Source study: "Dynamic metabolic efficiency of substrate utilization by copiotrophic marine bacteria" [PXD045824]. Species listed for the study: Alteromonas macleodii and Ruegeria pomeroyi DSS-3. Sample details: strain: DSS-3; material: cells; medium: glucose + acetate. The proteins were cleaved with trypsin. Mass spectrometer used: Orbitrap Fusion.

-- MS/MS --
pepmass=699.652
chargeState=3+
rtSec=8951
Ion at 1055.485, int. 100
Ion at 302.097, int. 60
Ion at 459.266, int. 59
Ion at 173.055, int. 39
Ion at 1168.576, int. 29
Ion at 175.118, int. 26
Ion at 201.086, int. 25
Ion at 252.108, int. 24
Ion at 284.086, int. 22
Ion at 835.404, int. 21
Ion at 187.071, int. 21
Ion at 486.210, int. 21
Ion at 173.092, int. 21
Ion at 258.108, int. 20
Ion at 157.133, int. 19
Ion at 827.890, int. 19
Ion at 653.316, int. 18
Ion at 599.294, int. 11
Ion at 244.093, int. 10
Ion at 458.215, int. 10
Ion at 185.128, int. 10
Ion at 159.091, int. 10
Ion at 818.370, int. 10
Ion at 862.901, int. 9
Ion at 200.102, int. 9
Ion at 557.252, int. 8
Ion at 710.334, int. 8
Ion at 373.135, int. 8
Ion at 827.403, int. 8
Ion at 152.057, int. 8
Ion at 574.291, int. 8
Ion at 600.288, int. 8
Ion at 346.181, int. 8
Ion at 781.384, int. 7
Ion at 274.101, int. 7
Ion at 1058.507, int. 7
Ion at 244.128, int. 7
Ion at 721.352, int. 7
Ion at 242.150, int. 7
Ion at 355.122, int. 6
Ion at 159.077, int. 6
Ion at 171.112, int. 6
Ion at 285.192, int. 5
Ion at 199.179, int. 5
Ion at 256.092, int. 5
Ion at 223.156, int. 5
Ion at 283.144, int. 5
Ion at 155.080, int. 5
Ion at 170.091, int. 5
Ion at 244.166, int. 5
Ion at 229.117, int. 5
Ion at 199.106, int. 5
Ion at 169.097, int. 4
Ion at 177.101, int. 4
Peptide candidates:
1) DGEAASFGGHIGYNFDLGNR (99%)
Calculated mass: 2095.9348 Da | Bond coverage: 13 of 19 | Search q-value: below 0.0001 | Species: Ruegeria pomeroyi | Stretches of unproven order: D1-G2, A5-F7, G12-Y13, G18-N19
Assignments: y1 175.12, y3 346.18, y4 459.27, y5 574.29, y6 721.35, y7 835.40, y9 1055.49, y10 1168.58, y11^2+ 653.32, y13^2+ 710.33, y16^2+ 862.90, b2 173.06, b3 302.10, b4 373.14, y7-NH3 818.37, b3-H2O 284.09, b4-H2O 355.12, a3 274.10, int(AS) 159.08, int(IG) 171.11, int(EA-CO) 173.09, int(GE) 187.07, int(EA) 201.09, int(DL) 229.12, int(GGH) 252.11, int(GEA) 258.11